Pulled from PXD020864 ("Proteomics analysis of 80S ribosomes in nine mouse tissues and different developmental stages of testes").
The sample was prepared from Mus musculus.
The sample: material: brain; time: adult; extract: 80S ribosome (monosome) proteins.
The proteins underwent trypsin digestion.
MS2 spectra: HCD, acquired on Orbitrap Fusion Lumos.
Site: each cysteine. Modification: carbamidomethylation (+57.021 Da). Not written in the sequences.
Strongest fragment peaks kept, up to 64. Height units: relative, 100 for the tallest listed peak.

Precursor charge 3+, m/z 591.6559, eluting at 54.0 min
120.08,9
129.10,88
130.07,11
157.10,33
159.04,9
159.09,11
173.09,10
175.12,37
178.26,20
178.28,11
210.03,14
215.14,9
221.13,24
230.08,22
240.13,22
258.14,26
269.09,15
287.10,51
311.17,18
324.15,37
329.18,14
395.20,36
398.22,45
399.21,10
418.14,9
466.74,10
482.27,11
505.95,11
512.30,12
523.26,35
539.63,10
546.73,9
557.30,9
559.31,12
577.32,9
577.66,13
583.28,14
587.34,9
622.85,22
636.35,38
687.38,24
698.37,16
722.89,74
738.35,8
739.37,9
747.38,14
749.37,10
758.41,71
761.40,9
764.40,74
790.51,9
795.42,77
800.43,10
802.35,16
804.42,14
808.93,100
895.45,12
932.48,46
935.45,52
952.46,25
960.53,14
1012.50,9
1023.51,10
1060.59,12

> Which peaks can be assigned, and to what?
y(1) 175.12
y(3) 399.21
y(4) 512.30
y(5) 698.37
y(6) 795.42
y(6)++ 398.22
y(7) 932.48
y(7)++ 466.74
y(8) 1060.59
y(9)++ 587.34
y(10)++ 622.85
y(11)++ 687.38
y(12)++ 722.89
y(12)+++ 482.27
y(13)++ 758.41
y(13)+++ 505.95
y(14)++ 808.93
y(14)+++ 539.63
b(1) 157.10
b(2) 258.14
b(3) 329.18
b(2)-H2O 240.13
b(3)-H2O 311.17
b(9)-H2O 960.53
a(1) 129.10
internal TA 173.09
immonium W 159.09

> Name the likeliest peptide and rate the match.
[Carbamyl]-ITAAEALKHPWISHR
Assignment confidence: high